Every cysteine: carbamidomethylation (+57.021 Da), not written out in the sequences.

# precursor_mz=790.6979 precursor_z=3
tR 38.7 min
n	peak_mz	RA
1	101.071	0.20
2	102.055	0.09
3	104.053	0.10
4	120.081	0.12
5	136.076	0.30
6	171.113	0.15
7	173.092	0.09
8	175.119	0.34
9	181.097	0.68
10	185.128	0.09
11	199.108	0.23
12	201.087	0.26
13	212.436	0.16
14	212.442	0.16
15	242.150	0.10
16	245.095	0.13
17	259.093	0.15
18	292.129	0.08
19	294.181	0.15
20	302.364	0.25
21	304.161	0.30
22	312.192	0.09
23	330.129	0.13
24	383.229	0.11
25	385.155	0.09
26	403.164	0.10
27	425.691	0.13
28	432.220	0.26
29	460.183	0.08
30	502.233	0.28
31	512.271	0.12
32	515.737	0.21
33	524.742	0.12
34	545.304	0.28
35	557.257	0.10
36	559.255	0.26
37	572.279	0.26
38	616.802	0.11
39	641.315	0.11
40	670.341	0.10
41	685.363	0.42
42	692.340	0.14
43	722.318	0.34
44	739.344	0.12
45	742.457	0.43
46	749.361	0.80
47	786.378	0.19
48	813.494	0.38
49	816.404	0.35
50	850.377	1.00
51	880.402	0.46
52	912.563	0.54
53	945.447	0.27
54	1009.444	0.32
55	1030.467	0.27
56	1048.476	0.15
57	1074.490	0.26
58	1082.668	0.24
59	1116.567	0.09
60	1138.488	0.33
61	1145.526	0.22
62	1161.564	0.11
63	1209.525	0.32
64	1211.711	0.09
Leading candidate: M(ox)PSAVGYQPTLAEEMGM(ox)LQER (0.98)
Mods: oxidation on M1 and oxidation on M17
Molecular formula: C99H160N26O35S3
Source protein: ATP synthase subunit beta (atpD, Q5ZRA1)
Residues: 260-280
Neutral mass: 2369.072 Da
Fragment ions:
101.07 → imm(Q)
102.06 → imm(E)
104.05 → imm(M)
136.08 → imm(Y)
171.11 → int AV
173.09 → int AE-CO
175.12 → y1
181.10 → b2-CH4SO
185.13 → int LA
199.11 → int PT
201.09 → int AE
242.15 → int LQ
245.10 → b2
259.09 → int EE
292.13 → int YQ
294.18 → int PTL-H2O
304.16 → y2
312.19 → int PTL
330.13 → int AEE
383.23 → int PTLA
385.16 → b4-H2O
403.16 → b4
432.22 → y3
502.23 → b5
512.27 → int PTLAE
545.30 → y4
559.26 → b6
641.32 → int PTLAEE
685.36 → y6-CH4SO
692.34 → y5
722.32 → b7
749.36 → y6
786.38 → b8-CH4SO
816.40 → y7-CH4SO
850.38 → b8
880.40 → y7
945.45 → y8-CH4SO
1009.44 → y8
1030.47 → b10-H2O
1048.48 → b10
1074.49 → y9-CH4SO
1138.49 → y9
1145.53 → y10-CH4SO
1161.56 → b11
1209.53 → y10

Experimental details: The sample was prepared from Legionella pneumophila. The protein sample was treated with trypsin for digestion. For these measurements the instrument was Q Exactive and fragmentation was done by HCD.